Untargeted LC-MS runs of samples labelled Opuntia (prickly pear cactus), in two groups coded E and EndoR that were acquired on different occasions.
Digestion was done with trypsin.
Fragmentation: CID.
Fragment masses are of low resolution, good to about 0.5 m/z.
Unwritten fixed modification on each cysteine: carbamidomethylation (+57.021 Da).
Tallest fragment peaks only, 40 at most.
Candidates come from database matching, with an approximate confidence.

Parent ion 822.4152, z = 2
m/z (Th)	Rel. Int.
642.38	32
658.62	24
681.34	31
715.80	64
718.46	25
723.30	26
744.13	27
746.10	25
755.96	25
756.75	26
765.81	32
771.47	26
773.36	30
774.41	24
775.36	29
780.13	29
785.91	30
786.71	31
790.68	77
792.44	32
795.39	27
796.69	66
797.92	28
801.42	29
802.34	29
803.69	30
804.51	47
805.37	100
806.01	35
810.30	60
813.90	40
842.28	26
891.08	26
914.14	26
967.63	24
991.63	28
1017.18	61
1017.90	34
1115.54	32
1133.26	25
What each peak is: [(642.38, "y6"), (773.36, "y7"), (967.63, "y9"), (765.81, "y14²⁺"), (1115.54, "b10")]
Peptide: LGDDEFGHMLAGILR
Match confidence: 90%
Next best: nothing close
Modifications: none
Precursor error: +1.3 ppm
Backbone bonds with an ion: 5 of 14
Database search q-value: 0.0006
Precursor neutral mass: 1642.816 Da
Residues the ladder does not order: G2-F6, G7-H8, A11-R15